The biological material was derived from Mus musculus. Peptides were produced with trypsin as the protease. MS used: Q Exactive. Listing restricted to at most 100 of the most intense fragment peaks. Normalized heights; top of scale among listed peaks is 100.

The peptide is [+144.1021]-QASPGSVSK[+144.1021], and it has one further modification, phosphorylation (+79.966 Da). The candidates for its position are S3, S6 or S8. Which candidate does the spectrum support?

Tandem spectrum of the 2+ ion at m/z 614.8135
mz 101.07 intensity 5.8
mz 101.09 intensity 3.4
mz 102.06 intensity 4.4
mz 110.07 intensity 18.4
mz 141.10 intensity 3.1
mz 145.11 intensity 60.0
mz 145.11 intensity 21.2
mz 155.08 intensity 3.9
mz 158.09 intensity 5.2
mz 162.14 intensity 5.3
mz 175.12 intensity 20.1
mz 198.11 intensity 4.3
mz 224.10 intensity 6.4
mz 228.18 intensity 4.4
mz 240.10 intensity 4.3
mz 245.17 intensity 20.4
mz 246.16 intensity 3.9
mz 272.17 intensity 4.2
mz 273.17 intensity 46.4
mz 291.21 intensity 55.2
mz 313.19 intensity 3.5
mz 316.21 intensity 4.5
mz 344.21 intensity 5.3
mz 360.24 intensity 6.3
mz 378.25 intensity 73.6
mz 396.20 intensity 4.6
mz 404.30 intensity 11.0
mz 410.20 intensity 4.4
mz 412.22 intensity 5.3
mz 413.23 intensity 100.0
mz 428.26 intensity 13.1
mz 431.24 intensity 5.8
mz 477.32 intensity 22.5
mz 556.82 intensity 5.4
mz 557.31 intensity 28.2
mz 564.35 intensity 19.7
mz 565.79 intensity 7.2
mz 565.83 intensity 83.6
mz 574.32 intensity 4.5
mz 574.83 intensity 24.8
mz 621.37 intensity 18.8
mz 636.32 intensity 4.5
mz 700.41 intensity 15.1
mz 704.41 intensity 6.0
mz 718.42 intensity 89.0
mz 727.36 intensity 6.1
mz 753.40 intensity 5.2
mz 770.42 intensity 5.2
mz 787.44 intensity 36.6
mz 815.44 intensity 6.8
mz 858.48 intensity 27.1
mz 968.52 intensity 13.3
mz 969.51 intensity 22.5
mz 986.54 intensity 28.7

A modification at S3 accounts for y4 at 564.35, y5 at 621.37 and y6 at 718.42, whereas one at S6 does not. The assignment to S3 agrees with y2 at 378.25, y3 at 477.32 and y6 at 718.42, while the assignment to S8 does not. It sits on S3: [+144.1021]-QAS[+79.9663]PGSVSK[+144.1021].

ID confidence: confident, 99%
Assigned peaks: 291.21 is y1, 378.25 is y2, 477.32 is y3, 564.35 is y4, 621.37 is y5, 718.42 is y6, 273.17 is b1, 344.21 is b2, 360.24 is y2-H2O, 700.41 is y6-H2O, 787.44 is y7-H3PO4, 858.48 is y8-H3PO4, 413.23 is b3-H3PO4, 753.40 is b7-H3PO4, 245.17 is a1, 316.21 is a2, 565.83 is precursor-H3PO4^2, 155.08 is int PG, 101.07 is imm(Q), 145.11 is intact tag